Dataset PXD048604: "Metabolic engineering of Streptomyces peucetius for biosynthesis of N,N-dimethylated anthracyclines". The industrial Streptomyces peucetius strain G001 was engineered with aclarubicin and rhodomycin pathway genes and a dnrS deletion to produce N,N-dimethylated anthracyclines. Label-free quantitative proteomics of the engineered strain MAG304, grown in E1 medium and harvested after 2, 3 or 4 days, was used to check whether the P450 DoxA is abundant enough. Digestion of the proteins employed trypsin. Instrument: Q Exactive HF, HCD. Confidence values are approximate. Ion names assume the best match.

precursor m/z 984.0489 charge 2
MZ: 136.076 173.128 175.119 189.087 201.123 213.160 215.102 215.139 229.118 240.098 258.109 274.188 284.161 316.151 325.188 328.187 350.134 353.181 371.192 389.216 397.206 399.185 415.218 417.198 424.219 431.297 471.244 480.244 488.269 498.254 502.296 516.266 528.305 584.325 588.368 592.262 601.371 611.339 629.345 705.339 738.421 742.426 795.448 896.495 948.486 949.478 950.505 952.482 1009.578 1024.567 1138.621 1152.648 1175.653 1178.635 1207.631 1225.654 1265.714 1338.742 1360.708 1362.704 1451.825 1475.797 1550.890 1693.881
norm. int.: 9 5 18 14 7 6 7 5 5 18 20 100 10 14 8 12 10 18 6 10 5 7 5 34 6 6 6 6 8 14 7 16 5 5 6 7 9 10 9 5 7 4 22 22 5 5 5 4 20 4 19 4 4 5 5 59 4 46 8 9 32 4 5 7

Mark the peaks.
y1 +R (175.119) | y2 +V (274.188) | y3 +D (389.216) | y4 +I (502.296) | y5 +V (601.371) | y6 +H (738.421) | y7 +G (795.448) | y8 +T (896.495) | y9 +L (1009.578) | y10 +E (1138.621) | y11 +S (1225.654) | y12 +L (1338.742) | y13 +L (1451.825) | y14 +V (1550.890) | b2 +TS (189.087) | b4 +LD (417.198) | b5 +V (516.266) | b6 +L (629.345) | b7 +L (742.426) | y11-18 (1207.631) | b3-18 (284.161) | b4-18 (399.185) | b5-18 (498.254) | b6-18 (611.339) | a5 (488.269) | int(SL-28) (173.128) | int(SL) (201.123) | int(VL) (213.160) | int(DV) (215.102) | int(LT) (215.139) | int(LD) (229.118) | int(SLD) (316.151) | int(LDV) (328.187) | int(SLDV) (415.218)

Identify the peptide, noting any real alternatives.
TSLDVLLSELTGHVIDVR (99%)

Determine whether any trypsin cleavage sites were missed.
No, none.

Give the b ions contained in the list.
b2, b4, b5, b6 and b7.

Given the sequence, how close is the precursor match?
Referenced to the computed m/z of 984.0440, the error is +4.9 ppm.